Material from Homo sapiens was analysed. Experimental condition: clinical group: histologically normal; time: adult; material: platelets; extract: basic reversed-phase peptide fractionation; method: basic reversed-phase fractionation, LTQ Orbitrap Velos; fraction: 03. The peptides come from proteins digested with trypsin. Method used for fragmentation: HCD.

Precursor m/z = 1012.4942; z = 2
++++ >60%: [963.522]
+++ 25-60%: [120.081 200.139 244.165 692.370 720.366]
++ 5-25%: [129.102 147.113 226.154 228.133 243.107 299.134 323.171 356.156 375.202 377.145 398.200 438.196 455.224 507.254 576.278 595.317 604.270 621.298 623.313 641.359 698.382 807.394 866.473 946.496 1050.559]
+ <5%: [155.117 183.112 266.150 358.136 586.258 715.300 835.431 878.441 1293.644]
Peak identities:
120.081	Imm-F
129.102	y1-H2O+
147.113	y1+
200.139	a2+
226.154	y2-H2O+
228.133	b2+
243.107	int. GNA
244.165	y2+
266.150	int. PPA
299.134	int. PSN
323.171	int. PPAG
356.156	int. GPSN
358.136	int. NN[Deamidated]Q
375.202	b3+
377.145	int. FNN[Deamidated]
398.200	int. PSNV
507.254	int. PPAGPS
576.278	a5+
586.258	b5-H2O+
604.270	b5+
641.359	y6+
698.382	y7+
715.300	b6-NH3+
866.473	y9+
946.496	y10-NH3+
963.522	y10+
1050.559	y11+
Likeliest peptide: NLFNN[Deamidated]QGNASPPAGPSNVPK
Chance of being right: 0.45
Competing matches: NLFN[Deamidated]NQGNASPPAGPSNVPK (0.25); NLFNNQGN[Deamidated]ASPPAGPSNVPK (0.20); NLFNNQ[Deamidated]GNASPPAGPSNVPK (0.05)
Protein match: FYN-binding protein 1 (FYB1, O15117) | Observed mass: 2022.974 Da